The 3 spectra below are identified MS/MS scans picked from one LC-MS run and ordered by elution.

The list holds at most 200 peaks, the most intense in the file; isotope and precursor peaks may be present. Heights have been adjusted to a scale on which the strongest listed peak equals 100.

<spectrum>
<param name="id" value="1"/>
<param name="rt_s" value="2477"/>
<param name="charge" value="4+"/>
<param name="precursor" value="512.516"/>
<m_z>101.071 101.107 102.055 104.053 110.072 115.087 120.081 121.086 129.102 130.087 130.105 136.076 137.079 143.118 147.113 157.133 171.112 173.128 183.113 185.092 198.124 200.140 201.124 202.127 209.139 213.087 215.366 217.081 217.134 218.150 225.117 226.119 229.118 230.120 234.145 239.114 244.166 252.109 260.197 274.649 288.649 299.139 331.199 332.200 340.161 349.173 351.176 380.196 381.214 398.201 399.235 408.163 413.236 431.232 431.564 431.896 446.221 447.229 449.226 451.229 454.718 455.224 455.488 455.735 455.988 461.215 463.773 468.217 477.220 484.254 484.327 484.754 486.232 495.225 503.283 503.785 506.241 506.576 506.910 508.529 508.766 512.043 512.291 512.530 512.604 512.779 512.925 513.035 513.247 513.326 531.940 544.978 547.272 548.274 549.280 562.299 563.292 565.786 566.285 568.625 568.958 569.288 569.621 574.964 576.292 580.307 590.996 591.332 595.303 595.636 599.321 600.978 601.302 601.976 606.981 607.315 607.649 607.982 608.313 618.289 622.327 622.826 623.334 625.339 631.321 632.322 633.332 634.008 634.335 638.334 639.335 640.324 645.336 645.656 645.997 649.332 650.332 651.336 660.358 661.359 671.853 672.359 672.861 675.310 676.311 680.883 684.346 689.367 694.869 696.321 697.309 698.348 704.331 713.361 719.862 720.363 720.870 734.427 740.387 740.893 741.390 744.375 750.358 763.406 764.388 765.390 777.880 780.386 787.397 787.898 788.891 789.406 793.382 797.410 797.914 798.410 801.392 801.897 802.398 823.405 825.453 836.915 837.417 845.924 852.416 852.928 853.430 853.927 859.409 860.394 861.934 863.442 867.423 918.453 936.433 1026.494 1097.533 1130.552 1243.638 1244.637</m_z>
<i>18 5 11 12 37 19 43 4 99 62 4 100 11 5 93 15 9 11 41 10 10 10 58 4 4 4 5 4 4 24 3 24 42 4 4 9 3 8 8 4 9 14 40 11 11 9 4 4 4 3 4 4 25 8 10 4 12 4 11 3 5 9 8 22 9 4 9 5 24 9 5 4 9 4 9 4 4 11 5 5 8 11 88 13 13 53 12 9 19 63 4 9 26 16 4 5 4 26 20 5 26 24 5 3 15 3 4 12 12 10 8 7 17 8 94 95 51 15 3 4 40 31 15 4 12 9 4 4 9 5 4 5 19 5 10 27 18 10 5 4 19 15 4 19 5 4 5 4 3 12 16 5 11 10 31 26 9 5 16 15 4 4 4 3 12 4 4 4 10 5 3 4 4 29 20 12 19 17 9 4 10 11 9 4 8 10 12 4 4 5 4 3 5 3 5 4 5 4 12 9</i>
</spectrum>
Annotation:
| m/z | ion |
|---|---|
| 147.113 | y1 +K |
| 218.150 | y2 +A |
| 381.214 | y3 +Y |
| 484.254 | y9^2+ |
| 1130.552 | y10 +Y |
| 565.786 | y10^2+ |
| 1243.638 | y11 +L |
| 622.327 | y11^2+ |
| 671.853 | y12^2+ +V |
| 740.387 | y13^2+ +H |
| 797.410 | y14^2+ +N |
| 531.940 | y14^3+ |
| 606.981 | y16^3+ +PQ |
| 455.488 | y16^4+ |
| 229.118 | b2 +LD |
| 129.102 | y1-H2O |
| 130.087 | y1-NH3 |
| 200.140 | y2-H2O |
| 863.442 | y8-NH3 |
| 788.891 | y14-NH3^2+ |
| 852.928 | y15-NH3^2+ |
| 789.406 | b14-H2O^2+ |
| 201.124 | a2 |
| 340.161 | int(PQN) |
| 351.176 | int(NHV) |
| 477.220 | int(PQNH) |
| 576.292 | int(PQNHV) |
| 101.071 | imm(Q) |
| 101.107 | imm(K) |
| 110.072 | imm(H) |
| 136.076 | imm(Y) |
| 130.105 | y1-H2O iso1 |
| 137.079 | imm(Y) iso1 |
| 202.127 | a2 iso1 |
| 230.120 | b2 iso1 |
| 484.754 | y9^2+ iso1 |
| 566.285 | y10^2+ iso1 |
| 607.315 | y16^3+ iso1 |
| 607.649 | y16^3+ iso2 |
| 607.982 | y16^3+ iso3 |
| 622.826 | y11^2+ iso1 |
| 672.359 | y12^2+ iso1 |
| 672.861 | y12^2+ iso2 |
| 740.893 | y13^2+ iso1 |
| 741.390 | y13^2+ iso2 |
| 797.914 | y14^2+ iso1 |
| 798.410 | y14^2+ iso2 |
| 853.430 | y15-NH3^2+ iso1 |
| 853.927 | y15-NH3^2+ iso2 |
| 1244.637 | y11 iso1 |
Candidates, best first:
#1 LDPQNHVLYSNRSAAYAK | very high, 99%
Matched intensity: 44%; Bonds covered: 10 of 17; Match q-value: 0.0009; From protein: Stress-induced-phosphoprotein 1 (Stip1, Q60864)

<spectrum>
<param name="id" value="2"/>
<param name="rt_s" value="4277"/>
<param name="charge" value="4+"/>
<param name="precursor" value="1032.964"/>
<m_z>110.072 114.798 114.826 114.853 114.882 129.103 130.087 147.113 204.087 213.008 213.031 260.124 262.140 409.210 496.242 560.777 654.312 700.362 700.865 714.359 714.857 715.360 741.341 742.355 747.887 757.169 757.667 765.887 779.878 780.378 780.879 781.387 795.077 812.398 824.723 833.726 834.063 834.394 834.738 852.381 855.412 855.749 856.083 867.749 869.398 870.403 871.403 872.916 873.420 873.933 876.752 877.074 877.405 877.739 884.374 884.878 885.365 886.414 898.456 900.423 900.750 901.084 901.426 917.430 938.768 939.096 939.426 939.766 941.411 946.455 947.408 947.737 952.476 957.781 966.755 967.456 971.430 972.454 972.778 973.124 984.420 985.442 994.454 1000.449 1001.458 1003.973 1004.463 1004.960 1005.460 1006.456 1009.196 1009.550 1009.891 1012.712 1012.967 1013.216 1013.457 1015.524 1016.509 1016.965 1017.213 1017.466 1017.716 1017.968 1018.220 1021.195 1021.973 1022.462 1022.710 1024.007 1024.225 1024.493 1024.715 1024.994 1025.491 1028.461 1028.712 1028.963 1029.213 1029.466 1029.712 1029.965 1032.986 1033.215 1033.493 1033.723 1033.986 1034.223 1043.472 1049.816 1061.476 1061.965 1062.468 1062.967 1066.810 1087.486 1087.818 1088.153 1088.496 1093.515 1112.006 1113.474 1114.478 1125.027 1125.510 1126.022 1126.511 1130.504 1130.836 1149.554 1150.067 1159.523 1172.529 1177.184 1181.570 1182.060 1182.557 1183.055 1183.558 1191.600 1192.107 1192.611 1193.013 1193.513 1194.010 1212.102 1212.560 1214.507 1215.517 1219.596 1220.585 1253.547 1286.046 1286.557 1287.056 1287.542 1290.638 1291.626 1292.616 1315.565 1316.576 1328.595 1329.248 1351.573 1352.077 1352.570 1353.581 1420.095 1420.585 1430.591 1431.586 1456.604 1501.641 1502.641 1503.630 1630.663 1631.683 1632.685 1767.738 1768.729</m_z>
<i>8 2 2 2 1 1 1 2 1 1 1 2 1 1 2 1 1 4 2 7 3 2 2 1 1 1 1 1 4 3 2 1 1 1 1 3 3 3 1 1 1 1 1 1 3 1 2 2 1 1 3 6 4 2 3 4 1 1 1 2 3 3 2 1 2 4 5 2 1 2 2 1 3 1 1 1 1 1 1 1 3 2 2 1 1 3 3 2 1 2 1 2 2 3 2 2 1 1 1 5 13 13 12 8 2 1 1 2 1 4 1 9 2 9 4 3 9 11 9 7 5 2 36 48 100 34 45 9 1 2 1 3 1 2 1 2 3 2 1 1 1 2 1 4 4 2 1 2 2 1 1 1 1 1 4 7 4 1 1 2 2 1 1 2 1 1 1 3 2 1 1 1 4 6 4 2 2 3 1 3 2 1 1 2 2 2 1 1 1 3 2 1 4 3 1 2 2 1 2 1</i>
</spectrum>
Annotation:
| m/z | ion |
|---|---|
| 147.113 | y1 +K |
| 262.140 | y2 +D |
| 409.210 | y3 +F |
| 496.242 | y4 +S |
| 654.312 | y6 +GT |
| 741.341 | y7 +S |
| 869.398 | y8 +Q |
| 984.420 | y9 +D |
| 1113.474 | y10 +E |
| 1214.507 | y11 +T |
| 1315.565 | y12 +T |
| 1430.591 | y13 +D |
| 1501.641 | y14 +A |
| 1630.663 | y15 +E |
| 1767.738 | y16 +H |
| 884.374 | y16^2+ |
| 1061.965 | y19^2+ +NQI |
| 1193.013 | y21^2+ +FD |
| 1286.046 | y22^2+ +W |
| 1351.573 | y23^2+ +M |
| 1420.095 | y24^2+ +H |
| 260.124 | b3 +TGT |
| 560.777 | b10^2+ |
| 1219.596 | b11 +V |
| 1290.638 | b12 +A |
| 714.359 | b13^2+ +H |
| 779.878 | b14^2+ +M |
| 872.916 | b15^2+ +W |
| 946.455 | b16^2+ +F |
| 1003.973 | b17^2+ +D |
| 1125.027 | b19^2+ +NQ |
| 1181.570 | b20^2+ +I |
| 833.726 | b21^3+ +H |
| 876.752 | b22^3+ +E |
| 900.423 | b23^3+ +A |
| 938.768 | b24^3+ +D |
| 972.454 | b25^3+ +T |
| 1087.486 | b28^3+ +TED |
| 129.103 | y1-H2O |
| 130.087 | y1-NH3 |
| 852.381 | y8-NH3 |
| 1016.965 | precursor-CH4SO^4+ |
| 1028.461 | precursor-H2O^4+ |
| 1028.712 | precursor-NH3^4+ |
| 110.072 | imm(H) |
| 714.857 | b13^2+ iso1 |
| 715.360 | b13^2+ iso2 |
| 780.378 | b14^2+ iso1 |
| 780.879 | b14^2+ iso2 |
| 781.387 | b14^2+ iso3 |
| 834.063 | b21^3+ iso1 |
| 834.394 | b21^3+ iso2 |
| 870.403 | y8 iso1 |
| 873.420 | b15^2+ iso1 |
| 884.878 | y16^2+ iso1 |
| 900.750 | b23^3+ iso1 |
| 901.084 | b23^3+ iso2 |
| 901.426 | b23^3+ iso3 |
| 939.096 | b24^3+ iso1 |
| 939.426 | b24^3+ iso2 |
| 939.766 | b24^3+ iso3 |
| 1017.213 | precursor-CH4SO^4+ iso1 |
| 1017.466 | precursor-CH4SO^4+ iso2 |
| 1017.716 | precursor-CH4SO^4+ iso3 |
| 1028.963 | precursor-NH3^4+ iso1 |
| 1029.213 | precursor-NH3^4+ iso2 |
| 1029.466 | precursor-NH3^4+ iso3 |
| 1062.468 | y19^2+ iso1 |
| 1062.967 | y19^2+ iso2 |
| 1087.818 | b28^3+ iso1 |
| 1088.153 | b28^3+ iso2 |
| 1088.496 | b28^3+ iso3 |
| 1114.478 | y10 iso1 |
| 1193.513 | y21^2+ iso1 |
| 1194.010 | y21^2+ iso2 |
| 1215.517 | y11 iso1 |
| 1286.557 | y22^2+ iso1 |
| 1287.056 | y22^2+ iso2 |
| 1316.576 | y12 iso1 |
| 1352.077 | y23^2+ iso1 |
| 1352.570 | y23^2+ iso2 |
| 1420.585 | y24^2+ iso1 |
| 1431.586 | y13 iso1 |
| 1502.641 | y14 iso1 |
| 1768.729 | y16 iso1 |
Candidates, best first:
#1 TGTLTQNRM[+15.9949]TVAHMWFDNQIHEADTTEDQSGTSFDK | very high, 99%
Matched intensity: 36%; Bonds covered: 25 of 35; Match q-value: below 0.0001; From protein: Sodium/potassium-transporting ATPase subunit alpha-3 (Atp1a3, Q6PIC6)

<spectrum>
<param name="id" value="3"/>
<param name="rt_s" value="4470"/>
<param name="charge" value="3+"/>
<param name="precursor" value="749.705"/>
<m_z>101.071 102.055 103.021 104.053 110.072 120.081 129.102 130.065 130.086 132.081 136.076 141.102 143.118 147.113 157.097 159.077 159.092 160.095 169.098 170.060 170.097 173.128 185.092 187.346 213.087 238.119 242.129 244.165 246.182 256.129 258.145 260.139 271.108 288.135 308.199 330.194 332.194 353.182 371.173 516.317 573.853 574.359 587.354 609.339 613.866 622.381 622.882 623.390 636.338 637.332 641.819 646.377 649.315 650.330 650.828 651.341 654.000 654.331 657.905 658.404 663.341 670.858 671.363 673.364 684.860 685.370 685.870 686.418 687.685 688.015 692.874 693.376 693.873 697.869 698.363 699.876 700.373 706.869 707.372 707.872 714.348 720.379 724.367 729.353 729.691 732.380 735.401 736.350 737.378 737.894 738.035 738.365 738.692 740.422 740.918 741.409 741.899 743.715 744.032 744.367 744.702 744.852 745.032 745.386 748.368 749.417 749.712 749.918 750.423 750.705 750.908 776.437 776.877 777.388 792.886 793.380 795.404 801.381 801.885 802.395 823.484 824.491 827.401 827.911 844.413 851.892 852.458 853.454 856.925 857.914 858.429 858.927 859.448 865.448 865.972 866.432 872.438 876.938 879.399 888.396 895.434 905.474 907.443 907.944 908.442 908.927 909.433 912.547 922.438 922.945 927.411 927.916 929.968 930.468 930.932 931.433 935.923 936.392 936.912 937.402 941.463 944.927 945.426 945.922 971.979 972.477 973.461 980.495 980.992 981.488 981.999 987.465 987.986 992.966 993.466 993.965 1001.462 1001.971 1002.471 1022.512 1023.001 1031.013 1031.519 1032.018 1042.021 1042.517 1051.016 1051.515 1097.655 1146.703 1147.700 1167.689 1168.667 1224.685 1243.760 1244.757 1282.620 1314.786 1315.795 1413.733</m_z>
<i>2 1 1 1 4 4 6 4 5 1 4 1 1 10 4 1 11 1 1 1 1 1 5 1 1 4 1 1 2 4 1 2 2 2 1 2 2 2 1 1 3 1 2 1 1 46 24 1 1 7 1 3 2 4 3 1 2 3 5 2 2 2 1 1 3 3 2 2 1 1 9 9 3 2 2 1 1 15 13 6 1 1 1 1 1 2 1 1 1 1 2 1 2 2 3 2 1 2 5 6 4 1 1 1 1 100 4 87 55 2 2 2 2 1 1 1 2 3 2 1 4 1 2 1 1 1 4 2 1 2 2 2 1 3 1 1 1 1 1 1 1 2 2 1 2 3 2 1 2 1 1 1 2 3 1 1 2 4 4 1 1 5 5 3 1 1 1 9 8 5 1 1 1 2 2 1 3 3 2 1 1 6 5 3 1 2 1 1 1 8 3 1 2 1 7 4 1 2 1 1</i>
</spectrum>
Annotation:
| m/z | ion |
|---|---|
| 147.113 | y1 +K |
| 246.182 | y2 +V |
| 663.341 | y6 |
| 776.437 | y7 +I |
| 905.474 | y8 +E |
| 1042.517 | y9 +H |
| 673.364 | y11^2+ +RF |
| 737.378 | y12^2+ +Q |
| 865.448 | y14^2+ +QQ |
| 929.968 | y15^2+ +E |
| 980.495 | y16^2+ +T |
| 654.000 | y16^3+ |
| 1031.013 | y17^2+ +T |
| 288.135 | b2 +WT |
| 736.350 | b11^2+ |
| 792.886 | b12^2+ +I |
| 944.927 | b15^2+ +CSN |
| 1001.462 | b16^2+ +L |
| 1051.016 | b17^2+ +V |
| 129.102 | y1-H2O |
| 130.086 | y1-NH3 |
| 856.925 | y14-NH3^2+ |
| 971.979 | y16-NH3^2+ |
| 1022.512 | y17-NH3^2+ |
| 371.173 | b3-H2O |
| 879.399 | b14-NH3^2+ |
| 935.923 | b15-H2O^2+ |
| 992.966 | b16-NH3^2+ |
| 260.139 | a2 |
| 743.715 | precursor-H2O^3+ |
| 744.032 | precursor-NH3^3+ |
| 101.071 | imm(Q) |
| 102.055 | imm(E) |
| 110.072 | imm(H) |
| 120.081 | imm(F) |
| 159.092 | imm(W) |
| 160.095 | imm(W) iso1 |
| 654.331 | y16^3+ iso1 |
| 744.367 | precursor-NH3^3+ iso1 |
| 744.702 | precursor-NH3^3+ iso2 |
| 745.032 | precursor-NH3^3+ iso3 |
| 930.468 | y15^2+ iso1 |
| 945.426 | b15^2+ iso1 |
| 945.922 | b15^2+ iso2 |
| 972.477 | y16-NH3^2+ iso1 |
| 980.992 | y16^2+ iso1 |
| 981.488 | y16^2+ iso2 |
| 993.466 | b16-NH3^2+ iso1 |
| 993.965 | b16-NH3^2+ iso2 |
| 1001.971 | b16^2+ iso1 |
| 1002.471 | b16^2+ iso2 |
| 1031.519 | y17^2+ iso1 |
| 1032.018 | y17^2+ iso2 |
| 1051.515 | b17^2+ iso1 |
Candidates, best first:
#1 WTTEQQQRFHEICSNLVK | very high, 99%
Matched intensity: 21%; Bonds covered: 13 of 17; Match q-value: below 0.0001; From protein: ADP-ribosylation factor-like protein 6-interacting protein 1 (Arl6ip1, Q9JKW0)

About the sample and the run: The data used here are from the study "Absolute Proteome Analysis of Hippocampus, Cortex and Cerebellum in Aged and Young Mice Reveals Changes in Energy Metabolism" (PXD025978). Taxonomy: Mus musculus. Cleaved with trypsin. Data were collected with HCD fragmentation on Q Exactive HF.